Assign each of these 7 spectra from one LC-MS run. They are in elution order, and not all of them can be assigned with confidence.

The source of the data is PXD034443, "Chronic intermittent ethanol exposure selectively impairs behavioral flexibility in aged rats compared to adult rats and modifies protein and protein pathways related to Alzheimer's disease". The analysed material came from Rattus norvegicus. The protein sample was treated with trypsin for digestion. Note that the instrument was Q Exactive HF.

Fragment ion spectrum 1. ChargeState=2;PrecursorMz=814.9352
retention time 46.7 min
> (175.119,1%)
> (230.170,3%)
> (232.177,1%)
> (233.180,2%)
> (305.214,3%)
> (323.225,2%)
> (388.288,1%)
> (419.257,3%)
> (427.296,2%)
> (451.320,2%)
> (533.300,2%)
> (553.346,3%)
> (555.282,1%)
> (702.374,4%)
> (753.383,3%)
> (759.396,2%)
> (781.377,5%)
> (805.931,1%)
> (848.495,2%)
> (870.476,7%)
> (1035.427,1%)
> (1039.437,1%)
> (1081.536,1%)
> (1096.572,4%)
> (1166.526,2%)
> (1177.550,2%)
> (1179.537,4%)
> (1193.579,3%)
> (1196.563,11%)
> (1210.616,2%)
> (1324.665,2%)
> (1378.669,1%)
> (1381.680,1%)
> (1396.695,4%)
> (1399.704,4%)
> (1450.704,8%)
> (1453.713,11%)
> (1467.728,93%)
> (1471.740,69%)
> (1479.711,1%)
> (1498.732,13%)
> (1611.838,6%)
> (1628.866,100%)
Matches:
* (tmtpro)-NNPEPWNK(tmtpro) with a sodium ion in place of a proton (+21.982 Da) (unlocalised) (prob. 0.40)
Peak labels: 305.21 [intact tag] | 419.26 [b1] | 451.32 [y1] | 533.30 [b2] | 753.38 [a4] | 781.38 [b4] | 805.93 [precursor-H2O(2+)] | 848.50 [y4] | 1096.57 [y6] | 1193.58 [y7-NH3] | 1210.62 [y7] | 1628.87 [precursor]

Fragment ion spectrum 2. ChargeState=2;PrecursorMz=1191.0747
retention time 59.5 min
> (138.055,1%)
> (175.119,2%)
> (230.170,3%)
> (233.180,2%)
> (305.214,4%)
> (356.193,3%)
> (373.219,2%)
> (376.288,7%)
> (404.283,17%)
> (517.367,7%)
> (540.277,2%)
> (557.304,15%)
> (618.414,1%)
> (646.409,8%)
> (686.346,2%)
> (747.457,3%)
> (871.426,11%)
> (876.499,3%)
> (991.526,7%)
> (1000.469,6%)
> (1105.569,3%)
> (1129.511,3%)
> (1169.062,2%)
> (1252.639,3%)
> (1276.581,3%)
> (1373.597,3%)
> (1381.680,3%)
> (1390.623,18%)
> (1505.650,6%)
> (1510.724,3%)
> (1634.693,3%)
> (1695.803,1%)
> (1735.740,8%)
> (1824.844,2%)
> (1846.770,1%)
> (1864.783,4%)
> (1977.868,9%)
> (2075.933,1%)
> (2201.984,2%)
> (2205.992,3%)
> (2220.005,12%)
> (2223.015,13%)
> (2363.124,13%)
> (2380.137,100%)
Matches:
* (tmtpro)-VLETEN(deam)NFEEGQEPSPTR (prob. 0.99)
Formula: C95[13C]7H158N24[15N]2O39 | Mass error: -0.3 ppm | Intensity explained: 53% | Bonds covered: 14 of 17 | Protein's organism: Rattus norvegicus
Peak labels: 175.12 [y1] | 305.21 [intact tag] | 356.19 [y3-NH3] | 373.22 [y3] | 376.29 [a1] | 404.28 [b1] | 517.37 [b2] | 540.28 [y5-NH3] | 557.30 [y5] | 618.41 [a3] | 646.41 [b3] | 686.35 [y6] | 747.46 [b4] | 871.43 [y8] | 876.50 [b5] | 991.53 [b6] | 1000.47 [y9] | 1105.57 [b7] | 1129.51 [y10] | 1252.64 [b8] | 1276.58 [y11] | 1373.60 [y12-NH3] | 1381.68 [b9] | 1390.62 [y12] | 1505.65 [y13] | 1510.72 [b10] | 1634.69 [y14] | 1695.80 [b12] | 1735.74 [y15] | 1824.84 [b13] | 1846.77 [y16-H2O] | 1864.78 [y16] | 1977.87 [y17]

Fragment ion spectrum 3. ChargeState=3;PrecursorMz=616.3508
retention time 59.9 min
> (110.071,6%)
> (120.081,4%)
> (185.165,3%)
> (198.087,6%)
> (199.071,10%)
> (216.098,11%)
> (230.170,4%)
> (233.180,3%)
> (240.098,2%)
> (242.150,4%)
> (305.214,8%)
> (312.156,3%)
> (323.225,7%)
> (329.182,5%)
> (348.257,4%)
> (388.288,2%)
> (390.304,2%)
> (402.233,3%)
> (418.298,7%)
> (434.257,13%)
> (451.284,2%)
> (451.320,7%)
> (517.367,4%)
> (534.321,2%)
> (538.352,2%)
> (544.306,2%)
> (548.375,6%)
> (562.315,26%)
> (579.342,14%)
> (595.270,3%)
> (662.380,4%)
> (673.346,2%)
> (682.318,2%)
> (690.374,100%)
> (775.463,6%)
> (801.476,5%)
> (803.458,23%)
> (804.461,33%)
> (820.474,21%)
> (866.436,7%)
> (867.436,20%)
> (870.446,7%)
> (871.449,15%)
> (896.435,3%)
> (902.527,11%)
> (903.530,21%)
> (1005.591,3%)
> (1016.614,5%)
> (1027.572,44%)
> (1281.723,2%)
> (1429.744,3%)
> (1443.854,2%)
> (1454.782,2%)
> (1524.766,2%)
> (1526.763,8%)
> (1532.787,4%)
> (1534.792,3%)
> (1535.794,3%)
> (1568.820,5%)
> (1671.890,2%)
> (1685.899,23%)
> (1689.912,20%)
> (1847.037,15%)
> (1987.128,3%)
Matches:
* (tmtpro)-LVTSDPEINTK(tmtpro) with a sodium ion in place of a proton (+21.982 Da) (unlocalised) (prob. 0.25)
* (tmtpro)-LTRSSGRSC(cam)SK(tmtpro) (prob. 0.10)
The evidence is split between these peptides.
Peak labels (best match): 305.21 [intact tag] | 390.30 [a1] | 418.30 [b1] | 451.32 [y1] | 517.37 [b2] | 820.47 [b5] | 1027.57 [y6] | 1429.74 [y10] | 1847.04 [precursor]

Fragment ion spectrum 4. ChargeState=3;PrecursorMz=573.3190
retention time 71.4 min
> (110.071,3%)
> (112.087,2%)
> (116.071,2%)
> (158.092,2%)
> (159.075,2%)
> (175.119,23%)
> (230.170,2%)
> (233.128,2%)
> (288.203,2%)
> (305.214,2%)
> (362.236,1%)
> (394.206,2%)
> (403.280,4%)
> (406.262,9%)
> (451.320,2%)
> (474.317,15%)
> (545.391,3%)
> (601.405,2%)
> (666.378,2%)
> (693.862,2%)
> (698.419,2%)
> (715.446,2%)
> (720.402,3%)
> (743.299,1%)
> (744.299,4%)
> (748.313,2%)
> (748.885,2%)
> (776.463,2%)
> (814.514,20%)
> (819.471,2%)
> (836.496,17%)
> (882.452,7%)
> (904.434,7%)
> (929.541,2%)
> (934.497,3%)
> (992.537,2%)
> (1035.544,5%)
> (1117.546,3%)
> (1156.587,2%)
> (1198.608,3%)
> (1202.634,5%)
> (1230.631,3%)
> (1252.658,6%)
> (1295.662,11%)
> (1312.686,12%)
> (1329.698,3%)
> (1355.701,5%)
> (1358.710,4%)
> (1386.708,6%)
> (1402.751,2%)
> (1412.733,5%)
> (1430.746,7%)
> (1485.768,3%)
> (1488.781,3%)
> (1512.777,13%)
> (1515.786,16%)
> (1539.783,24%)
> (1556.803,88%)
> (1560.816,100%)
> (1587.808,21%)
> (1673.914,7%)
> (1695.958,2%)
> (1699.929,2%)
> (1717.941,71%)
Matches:
* (tmtpro)-TPYTDVNIVTIR and a sodium ion in place of a proton (+21.982 Da), position not fixed by the fragments (prob. 0.90)
Protein's organism: Rattus norvegicus
Peak labels: 112.09 [Imm-R-NH3] | 158.09 [y1-NH3] | 175.12 [y1] | 288.20 [y2] | 305.21 [intact tag] | 406.26 [b1] | 601.41 [y5] | 666.38 [b3] | 698.42 [y6-NH3] | 715.45 [y6] | 814.51 [y7] | 904.43 [b5] | 934.50 [y8-NH3] | 1035.54 [y9-NH3] | 1117.55 [b7] | 1198.61 [y10-NH3] | 1202.63 [a8] | 1230.63 [b8] | 1295.66 [y11-NH3] | 1312.69 [y11] | 1329.70 [b9] | 1402.75 [a10] | 1412.73 [b10-H2O] | 1430.75 [b10] | 1717.94 [precursor]

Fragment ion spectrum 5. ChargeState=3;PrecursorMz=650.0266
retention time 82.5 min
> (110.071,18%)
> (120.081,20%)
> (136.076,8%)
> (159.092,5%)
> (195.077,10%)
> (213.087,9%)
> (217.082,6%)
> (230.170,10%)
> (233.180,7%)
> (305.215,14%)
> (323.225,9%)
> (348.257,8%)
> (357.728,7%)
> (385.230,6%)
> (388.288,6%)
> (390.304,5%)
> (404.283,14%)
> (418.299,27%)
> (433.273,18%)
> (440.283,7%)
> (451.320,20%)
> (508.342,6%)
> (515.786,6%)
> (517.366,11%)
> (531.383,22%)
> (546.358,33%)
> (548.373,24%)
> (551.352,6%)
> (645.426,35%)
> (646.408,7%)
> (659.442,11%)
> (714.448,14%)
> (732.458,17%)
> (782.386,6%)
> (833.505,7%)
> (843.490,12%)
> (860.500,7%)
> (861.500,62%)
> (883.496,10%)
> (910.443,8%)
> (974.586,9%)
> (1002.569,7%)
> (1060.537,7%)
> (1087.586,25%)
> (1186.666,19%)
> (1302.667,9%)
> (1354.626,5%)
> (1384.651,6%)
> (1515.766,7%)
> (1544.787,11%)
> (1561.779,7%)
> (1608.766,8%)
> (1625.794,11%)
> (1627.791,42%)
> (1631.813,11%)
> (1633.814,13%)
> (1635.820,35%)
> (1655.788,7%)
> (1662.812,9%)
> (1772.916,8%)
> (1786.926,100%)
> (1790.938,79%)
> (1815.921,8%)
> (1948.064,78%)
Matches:
* (tmtpro)-VIELENWTEGK(tmtpro), carrying a sodium ion in place of a proton (+21.982 Da) at an undetermined site (prob. 0.40)
Peak labels: 159.09 [Imm-W] | 305.22 [intact tag] | 404.28 [b1] | 451.32 [y1] | 508.34 [y2] | 517.37 [b2] | 646.41 [b3] | 1060.54 [y6] | 1302.67 [y8] | 1544.79 [y10] | 1948.06 [precursor]

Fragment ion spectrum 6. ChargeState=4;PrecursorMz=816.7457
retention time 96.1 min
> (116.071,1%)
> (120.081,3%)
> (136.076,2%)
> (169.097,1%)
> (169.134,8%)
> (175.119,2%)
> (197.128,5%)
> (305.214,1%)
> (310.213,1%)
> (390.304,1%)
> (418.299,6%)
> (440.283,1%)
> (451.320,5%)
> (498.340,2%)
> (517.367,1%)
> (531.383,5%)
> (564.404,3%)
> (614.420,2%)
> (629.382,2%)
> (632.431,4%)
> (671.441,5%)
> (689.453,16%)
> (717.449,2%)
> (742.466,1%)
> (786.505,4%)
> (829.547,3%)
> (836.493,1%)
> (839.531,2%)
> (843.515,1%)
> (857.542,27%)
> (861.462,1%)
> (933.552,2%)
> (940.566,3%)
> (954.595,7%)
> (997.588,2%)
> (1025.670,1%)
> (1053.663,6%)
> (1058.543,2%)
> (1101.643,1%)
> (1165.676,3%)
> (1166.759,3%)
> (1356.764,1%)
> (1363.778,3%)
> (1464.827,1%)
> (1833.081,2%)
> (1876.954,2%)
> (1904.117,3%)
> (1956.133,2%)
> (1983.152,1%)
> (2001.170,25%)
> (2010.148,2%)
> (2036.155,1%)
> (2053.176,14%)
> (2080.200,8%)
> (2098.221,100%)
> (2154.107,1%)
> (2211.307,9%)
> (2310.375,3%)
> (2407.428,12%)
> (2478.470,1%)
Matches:
* (tmtpro)-IITGPAPVLPPAALR(me2)TPTPAGPTIMPLIR (prob. 0.85)
Formula: C146[13C]7H260N36[15N]2O37S | Mass error: +0.3 ppm | Intensity explained: 85% | Bonds covered: 22 of 28
Peak labels: 169.10 [int PA] | 169.13 [int PV-CO] | 175.12 [y1] | 197.13 [int PV] | 305.21 [intact tag] | 310.21 [int PVL] | 390.30 [a1] | 418.30 [b1] | 498.34 [y4] | 531.38 [b2] | 614.42 [b3-H2O] | 629.38 [y5] | 632.43 [b3] | 671.44 [b4-H2O] | 689.45 [b4] | 742.47 [y6] | 786.51 [b5] | 829.55 [a6] | 839.53 [b6-H2O] | 843.52 [y7] | 857.54 [b6] | 940.57 [y8] | 954.60 [b7] | 997.59 [y9] | 1025.67 [a8] | 1053.66 [b8] | 1165.68 [y11] | 1363.78 [y13] | 1464.83 [y14] | 1833.08 [y17] | 1904.12 [y18] | 1983.15 [y19-H2O] | 2001.17 [y19] | 2080.20 [y20-H2O] | 2098.22 [y20] | 2211.31 [y21] | 2310.38 [y22] | 2407.43 [y23] | 2478.47 [y24]

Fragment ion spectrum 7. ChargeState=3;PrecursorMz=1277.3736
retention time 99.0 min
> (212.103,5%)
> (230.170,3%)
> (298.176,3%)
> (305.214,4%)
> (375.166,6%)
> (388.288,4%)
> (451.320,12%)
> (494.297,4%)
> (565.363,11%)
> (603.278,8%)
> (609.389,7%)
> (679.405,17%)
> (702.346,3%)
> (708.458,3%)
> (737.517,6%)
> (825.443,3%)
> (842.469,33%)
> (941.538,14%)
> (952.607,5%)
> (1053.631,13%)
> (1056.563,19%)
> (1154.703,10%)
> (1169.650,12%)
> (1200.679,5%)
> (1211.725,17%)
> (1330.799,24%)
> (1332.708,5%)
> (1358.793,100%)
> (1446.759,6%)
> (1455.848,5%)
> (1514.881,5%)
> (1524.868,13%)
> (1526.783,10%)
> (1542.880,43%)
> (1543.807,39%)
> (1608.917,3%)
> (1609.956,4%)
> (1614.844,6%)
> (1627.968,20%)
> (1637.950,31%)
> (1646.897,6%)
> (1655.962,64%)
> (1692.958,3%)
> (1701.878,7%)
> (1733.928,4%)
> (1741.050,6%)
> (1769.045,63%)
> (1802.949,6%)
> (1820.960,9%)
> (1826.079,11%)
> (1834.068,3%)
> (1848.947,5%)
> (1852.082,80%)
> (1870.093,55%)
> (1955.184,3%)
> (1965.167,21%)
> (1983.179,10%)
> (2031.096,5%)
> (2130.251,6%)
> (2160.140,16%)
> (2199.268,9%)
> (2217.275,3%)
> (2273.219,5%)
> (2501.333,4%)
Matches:
* (tmtpro)-IK(tmtpro)ESETFSDSSPIEIIDEFPTFVSAK(tmtpro) at M+1 (prob. 0.60)
Peak labels: 305.21 [intact tag] | 451.32 [y1] | 609.39 [y3] | 708.46 [y4] | 1053.63 [y7]